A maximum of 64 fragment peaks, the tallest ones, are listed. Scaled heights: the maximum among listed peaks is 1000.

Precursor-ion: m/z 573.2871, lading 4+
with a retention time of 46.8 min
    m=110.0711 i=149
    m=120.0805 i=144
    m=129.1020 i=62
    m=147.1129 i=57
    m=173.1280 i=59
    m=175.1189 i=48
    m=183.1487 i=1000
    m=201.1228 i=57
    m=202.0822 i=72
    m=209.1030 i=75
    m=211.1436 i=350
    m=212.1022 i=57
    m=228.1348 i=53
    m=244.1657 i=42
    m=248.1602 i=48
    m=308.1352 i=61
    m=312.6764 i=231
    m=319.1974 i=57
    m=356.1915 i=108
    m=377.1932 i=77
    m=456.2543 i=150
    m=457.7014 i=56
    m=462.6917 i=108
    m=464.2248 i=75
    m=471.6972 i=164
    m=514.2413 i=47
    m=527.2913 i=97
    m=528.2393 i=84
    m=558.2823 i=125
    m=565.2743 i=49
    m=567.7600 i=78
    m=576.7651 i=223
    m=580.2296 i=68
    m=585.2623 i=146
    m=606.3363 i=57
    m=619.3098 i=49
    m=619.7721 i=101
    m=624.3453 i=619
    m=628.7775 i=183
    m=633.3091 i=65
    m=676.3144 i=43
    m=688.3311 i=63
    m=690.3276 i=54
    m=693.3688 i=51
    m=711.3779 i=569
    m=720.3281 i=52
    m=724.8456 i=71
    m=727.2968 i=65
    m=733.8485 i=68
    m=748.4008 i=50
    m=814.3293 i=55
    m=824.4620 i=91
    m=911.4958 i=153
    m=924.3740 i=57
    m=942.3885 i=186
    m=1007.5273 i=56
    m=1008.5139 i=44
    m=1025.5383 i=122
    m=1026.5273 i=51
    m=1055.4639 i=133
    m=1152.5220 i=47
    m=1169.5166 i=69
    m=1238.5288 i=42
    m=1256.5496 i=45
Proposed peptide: PLPNAC[Carbamidomethyl]HFSQINSLSPAHATK (0.99)
Modified residues: carbamidomethylation on C6
Chemical formula: C100H156N30O30S
Theoretical neutral mass: 2289.1324 Da
Error: -5.7 ppm
Cleavages seen: 12 of 20
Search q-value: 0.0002
Neutral mass: 2289.119 Da
Termini: one end was not made by the enzyme
Order not fixed by the main ion series: P1-L2, P3-Q10
Marked peaks: 147.1129 -> y1, 248.1602 -> y2, 319.1974 -> y3, 456.2543 -> y4, 527.2913 -> y5, 624.3453 -> y6, 312.6764 -> y6^2, 711.3779 -> y7, 356.1915 -> y7^2, 824.4620 -> y8, 911.4958 -> y9, 1025.5383 -> y10, 211.1436 -> b2, 1152.5220 -> b10, 576.7651 -> b10^2, 633.3091 -> b11^2, 690.3276 -> b12^2, 733.8485 -> b13^2, 129.1020 -> y1-H2O, 606.3363 -> y6-H2O, 693.3688 -> y7-H2O, 1007.5273 -> y10-H2O, 1008.5139 -> y10-NH3, 567.7600 -> b10-H2O^2, 724.8456 -> b13-H2O^2, 183.1487 -> a2, 173.1280 -> int(SL-CO), 201.1228 -> int(SL), 202.0822 -> int(NS), 209.1030 -> int(AH), 212.1022 -> int(PN), 228.1348 -> int(IN), 377.1932 -> int(PAHA), 580.2296 -> int(PNAC[Carbamidomethyl]H), 727.2968 -> int(PNAC[Carbamidomethyl]HF), 110.0711 -> H immonium, 120.0805 -> F immonium

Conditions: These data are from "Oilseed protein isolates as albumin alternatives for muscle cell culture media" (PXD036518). The study tests bulk oilseed protein isolates from rapeseed, cottonseed and soybean as cheap replacements for recombinant albumin in serum-free media for bovine muscle stem cells. The isolates were characterized by shotgun proteomics to relate their protein composition to their function in culture. The digest was prepared with trypsin. Fragmentation was carried out by HCD, with Orbitrap Exploris 480 as the instrument.